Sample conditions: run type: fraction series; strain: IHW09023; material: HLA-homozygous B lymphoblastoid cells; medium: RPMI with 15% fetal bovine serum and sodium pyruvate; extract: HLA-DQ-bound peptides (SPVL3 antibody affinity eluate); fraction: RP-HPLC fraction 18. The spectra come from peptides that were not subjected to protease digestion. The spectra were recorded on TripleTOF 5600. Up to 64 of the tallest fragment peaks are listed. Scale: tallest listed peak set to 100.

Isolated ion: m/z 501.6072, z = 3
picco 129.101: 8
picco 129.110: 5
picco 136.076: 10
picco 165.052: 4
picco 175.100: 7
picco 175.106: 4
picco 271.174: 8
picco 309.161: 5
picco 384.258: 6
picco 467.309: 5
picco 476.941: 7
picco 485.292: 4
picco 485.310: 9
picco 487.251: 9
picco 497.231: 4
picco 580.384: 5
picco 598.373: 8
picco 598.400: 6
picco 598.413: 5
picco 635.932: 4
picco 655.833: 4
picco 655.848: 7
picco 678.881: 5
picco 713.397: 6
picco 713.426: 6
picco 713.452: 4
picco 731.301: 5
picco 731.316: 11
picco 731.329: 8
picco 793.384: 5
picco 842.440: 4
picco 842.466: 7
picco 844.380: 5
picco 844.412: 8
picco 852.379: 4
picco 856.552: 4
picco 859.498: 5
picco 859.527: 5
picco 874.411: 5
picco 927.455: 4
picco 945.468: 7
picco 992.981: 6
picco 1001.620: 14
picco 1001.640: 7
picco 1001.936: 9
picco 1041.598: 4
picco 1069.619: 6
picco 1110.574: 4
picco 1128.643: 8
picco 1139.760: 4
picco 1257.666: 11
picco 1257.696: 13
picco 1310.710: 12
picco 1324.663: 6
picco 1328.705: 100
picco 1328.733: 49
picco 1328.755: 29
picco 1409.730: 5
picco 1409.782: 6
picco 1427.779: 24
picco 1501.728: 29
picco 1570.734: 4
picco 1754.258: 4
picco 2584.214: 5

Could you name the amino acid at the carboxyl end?
Glycine, i.e. G.

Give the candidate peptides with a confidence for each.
{"KAALTIDEKGTEAVG": 0.99}

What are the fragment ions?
{"y(2)": 175.11, "b(3)": 271.17, "b(4)": 384.26, "b(5)": 485.31, "b(6)": 598.40, "b(7)": 713.43, "b(8)": 842.47, "b(11)": 1128.64, "b(12)": 1257.67, "b(13)": 1328.71, "b(14)": 1427.78, "y(14)-H2O(2+)": 678.88, "b(5)-H2O": 467.31, "b(6)-H2O": 580.38, "b(13)-H2O": 1310.71, "b(13)-H2O(2+)": 655.85, "b(14)-H2O": 1409.78}